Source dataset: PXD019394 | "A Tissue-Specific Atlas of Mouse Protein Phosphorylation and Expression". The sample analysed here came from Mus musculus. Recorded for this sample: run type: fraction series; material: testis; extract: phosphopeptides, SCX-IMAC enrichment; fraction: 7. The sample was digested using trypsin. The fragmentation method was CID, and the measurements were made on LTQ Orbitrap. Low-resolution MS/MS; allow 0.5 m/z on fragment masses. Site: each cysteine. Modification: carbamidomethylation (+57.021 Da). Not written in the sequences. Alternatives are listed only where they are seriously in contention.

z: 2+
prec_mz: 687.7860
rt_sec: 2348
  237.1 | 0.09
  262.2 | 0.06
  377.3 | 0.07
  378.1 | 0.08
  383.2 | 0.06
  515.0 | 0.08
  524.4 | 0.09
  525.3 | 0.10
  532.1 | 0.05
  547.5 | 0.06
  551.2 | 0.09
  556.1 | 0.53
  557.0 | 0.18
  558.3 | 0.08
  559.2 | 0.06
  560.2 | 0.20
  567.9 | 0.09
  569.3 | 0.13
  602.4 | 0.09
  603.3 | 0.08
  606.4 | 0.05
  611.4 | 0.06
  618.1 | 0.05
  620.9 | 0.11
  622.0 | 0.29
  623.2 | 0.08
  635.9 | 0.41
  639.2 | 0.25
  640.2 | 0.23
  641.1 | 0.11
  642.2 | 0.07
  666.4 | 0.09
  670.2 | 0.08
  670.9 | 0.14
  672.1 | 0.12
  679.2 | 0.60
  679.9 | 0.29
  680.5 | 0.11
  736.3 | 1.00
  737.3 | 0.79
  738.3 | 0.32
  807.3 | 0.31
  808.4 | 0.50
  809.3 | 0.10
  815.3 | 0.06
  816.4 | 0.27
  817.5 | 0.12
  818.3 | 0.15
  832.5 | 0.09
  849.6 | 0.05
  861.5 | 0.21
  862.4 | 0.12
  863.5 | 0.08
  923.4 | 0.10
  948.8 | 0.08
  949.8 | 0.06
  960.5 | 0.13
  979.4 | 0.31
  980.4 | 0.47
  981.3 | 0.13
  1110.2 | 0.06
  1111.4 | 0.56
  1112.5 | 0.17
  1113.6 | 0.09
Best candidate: YTMGDAPDFDRS - 0.99
Error: +1.2 ppm
Matched intensity: 34%
Backbone bonds with an ion: 8 of 11
Order not fixed by the main ion series: G4-D5, P7-D8, R11-S12
Ion assignments:
237.1  a2
262.2  y2
377.3  y3
378.1  b3-H2O
524.4  y4
556.1  y10++
606.4  y11++
639.2  y5 or b6
679.2  precursor-H2O++
736.3  y6
807.3  y7
979.4  y9
980.4  b9-H2O
981.3  b9-H2O isotope